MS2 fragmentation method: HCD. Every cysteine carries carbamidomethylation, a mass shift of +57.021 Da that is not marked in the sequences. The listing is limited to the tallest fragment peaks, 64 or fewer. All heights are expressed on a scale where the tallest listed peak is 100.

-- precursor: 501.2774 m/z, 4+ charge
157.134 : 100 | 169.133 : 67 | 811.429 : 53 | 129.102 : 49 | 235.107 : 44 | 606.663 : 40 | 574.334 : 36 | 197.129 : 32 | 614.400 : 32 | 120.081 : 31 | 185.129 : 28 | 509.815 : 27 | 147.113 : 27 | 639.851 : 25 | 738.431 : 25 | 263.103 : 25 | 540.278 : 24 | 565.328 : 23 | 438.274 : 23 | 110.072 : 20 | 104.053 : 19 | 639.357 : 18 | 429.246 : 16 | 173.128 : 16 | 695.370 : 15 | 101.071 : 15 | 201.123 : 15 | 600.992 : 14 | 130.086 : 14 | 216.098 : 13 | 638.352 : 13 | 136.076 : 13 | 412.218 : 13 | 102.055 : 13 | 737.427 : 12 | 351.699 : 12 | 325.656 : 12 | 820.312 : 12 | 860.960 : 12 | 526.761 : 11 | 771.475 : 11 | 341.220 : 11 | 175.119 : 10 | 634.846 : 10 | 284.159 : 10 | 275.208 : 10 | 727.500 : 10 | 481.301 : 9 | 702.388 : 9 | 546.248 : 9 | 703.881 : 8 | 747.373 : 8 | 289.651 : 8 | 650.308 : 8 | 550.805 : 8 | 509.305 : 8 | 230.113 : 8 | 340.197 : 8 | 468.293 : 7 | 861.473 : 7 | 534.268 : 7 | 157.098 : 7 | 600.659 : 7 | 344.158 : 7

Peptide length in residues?
Length: 18 residues.

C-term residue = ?
K, lysine.

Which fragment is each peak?
y1 +K (147.113); y2 +K (275.208); y5 +PNK (614.400); y8²⁺ +PHL (481.301); y9²⁺ +G (509.815); y10²⁺ +E (574.334); y11²⁺ +M (639.851); y12²⁺ +Q (703.881); y14²⁺ +SQ (811.429); y15²⁺ +V (860.960); y16³⁺ +P (606.663); b2 +AI (185.129); y1-H2O (129.102); y1-NH3 (130.086); y10-H2O²⁺ (565.328); y12-NH3²⁺ (695.370); a2 (157.134); internal-PV-CO (169.133); internal-PV (197.129); internal-SQ (216.098); internal-PVS (284.159); internal-PNK (340.197); internal-SQQ (344.158); internal-PVSQ (412.218); internal-PNKK (468.293); internal-PVSQQ (540.278); immonium Q (101.071); immonium E (102.055); immonium M (104.053); immonium H (110.072)

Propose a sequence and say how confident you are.
AIPVSQQMEGPHLPNKKK, probability 0.99

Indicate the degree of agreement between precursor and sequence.
Error -1.2 ppm vs. calculated m/z 501.2780.

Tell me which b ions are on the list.
b2.

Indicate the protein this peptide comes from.
Calpastatin (CAST, P20810), residues 8 to 25.

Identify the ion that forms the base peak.
The signal at m/z 157.134 is annotated a2: the first 2 residues (AI), charge 1+, minus CO.